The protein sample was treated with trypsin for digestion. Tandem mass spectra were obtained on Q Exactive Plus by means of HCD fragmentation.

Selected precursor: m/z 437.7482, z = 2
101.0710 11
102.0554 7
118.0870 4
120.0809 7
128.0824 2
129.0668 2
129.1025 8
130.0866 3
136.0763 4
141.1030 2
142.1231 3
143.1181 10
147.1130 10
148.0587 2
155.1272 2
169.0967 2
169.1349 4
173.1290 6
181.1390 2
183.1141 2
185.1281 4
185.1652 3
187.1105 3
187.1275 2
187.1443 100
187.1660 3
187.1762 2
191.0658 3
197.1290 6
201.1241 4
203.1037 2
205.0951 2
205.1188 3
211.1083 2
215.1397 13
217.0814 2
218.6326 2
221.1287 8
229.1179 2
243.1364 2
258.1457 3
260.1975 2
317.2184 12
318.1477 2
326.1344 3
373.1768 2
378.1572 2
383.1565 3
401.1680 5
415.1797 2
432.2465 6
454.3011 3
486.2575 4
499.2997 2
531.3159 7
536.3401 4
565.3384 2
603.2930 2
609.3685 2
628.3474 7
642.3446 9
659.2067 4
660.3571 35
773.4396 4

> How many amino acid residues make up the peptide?
8 residues in total.

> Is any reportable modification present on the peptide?
None.

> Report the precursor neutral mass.
873.482 Da, obtained as 2 × (m/z − 1.00728).

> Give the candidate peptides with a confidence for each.
TIEVDGIK
Confidence: very high, 99%
Alternative assignments: none found

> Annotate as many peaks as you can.
imm E (102.0554) | y1-H2O (129.1025) | y1-NH3 (130.0866) | y1 (147.1130) | a2 (187.1443) | b2-H2O (197.1290) | EV-CO internal (201.1241) | EV-H2O internal (211.1083) | b2 (215.1397) | EV internal (229.1179) | IE internal (243.1364) | y2 (260.1975) | y3 (317.2184) | EVDG internal (401.1680) | y4 (432.2465) | y5 (531.3159) | y6-H2O (642.3446) | y6 (660.3571) | y7 (773.4396)

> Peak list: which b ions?
b2.